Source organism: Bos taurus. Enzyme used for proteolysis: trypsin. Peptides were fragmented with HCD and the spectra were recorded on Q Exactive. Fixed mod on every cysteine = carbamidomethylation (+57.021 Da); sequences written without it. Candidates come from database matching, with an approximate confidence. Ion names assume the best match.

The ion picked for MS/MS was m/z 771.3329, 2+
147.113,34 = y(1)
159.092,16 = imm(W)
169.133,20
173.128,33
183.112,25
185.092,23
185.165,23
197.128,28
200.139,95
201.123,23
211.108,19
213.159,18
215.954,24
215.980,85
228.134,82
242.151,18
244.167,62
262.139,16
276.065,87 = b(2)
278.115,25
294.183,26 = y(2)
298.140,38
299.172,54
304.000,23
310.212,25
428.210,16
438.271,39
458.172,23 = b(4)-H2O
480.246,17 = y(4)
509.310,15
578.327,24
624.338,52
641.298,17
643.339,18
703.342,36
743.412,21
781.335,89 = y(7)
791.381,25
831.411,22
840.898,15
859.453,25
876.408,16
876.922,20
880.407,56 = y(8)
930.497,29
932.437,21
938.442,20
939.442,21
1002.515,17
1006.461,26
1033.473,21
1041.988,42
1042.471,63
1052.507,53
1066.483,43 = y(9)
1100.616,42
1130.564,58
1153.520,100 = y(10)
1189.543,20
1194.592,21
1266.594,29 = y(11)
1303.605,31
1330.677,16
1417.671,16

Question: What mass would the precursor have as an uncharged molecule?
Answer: The m/z less the proton mass (1.00728), all multiplied by 2, is 1540.651 Da.

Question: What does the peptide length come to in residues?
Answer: A total of 13 residues.

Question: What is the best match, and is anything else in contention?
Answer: DCISWVGDEGEFK, confident, 99%